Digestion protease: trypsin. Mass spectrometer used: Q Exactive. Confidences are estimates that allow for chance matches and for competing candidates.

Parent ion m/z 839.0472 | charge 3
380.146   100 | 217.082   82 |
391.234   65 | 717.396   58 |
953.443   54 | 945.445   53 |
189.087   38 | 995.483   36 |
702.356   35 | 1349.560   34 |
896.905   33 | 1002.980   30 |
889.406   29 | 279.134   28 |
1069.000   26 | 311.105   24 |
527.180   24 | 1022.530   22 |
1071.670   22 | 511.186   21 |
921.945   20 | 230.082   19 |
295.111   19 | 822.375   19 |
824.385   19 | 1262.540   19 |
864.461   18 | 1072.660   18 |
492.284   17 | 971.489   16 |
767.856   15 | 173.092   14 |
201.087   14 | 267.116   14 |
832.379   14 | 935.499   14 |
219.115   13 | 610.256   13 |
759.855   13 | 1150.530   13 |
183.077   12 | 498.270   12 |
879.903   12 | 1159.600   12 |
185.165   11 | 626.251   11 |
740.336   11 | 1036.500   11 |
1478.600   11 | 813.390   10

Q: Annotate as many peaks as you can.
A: 391.23 = y3, 492.28 = y4, 717.40 = y6, 864.46 = y7, 935.50 = y8, 1022.53 = y9, 1159.60 = y10, 767.86 = y14^2, 832.38 = y15^2, 896.91 = y16^2, 953.44 = y17^2, 1002.98 = y18^2, 217.08 = b2, 380.15 = b3, 511.19 = b4, 610.26 = b5, 189.09 = a2, 219.12 = int AF, 267.12 = int YM-CO, 295.11 = int YM

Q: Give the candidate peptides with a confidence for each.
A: SEYMVIEEGGM(ox)NHSAFPQTPFK
Probability correct: 0.99
Alternative assignments: none in contention

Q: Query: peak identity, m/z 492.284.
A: At m/z 492.284 the ion is y4, which denotes the last 4 residues (TPFK), charge 1+.

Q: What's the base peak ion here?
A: m/z 380.146 = b3; the first 3 residues (SEY), charge 1+.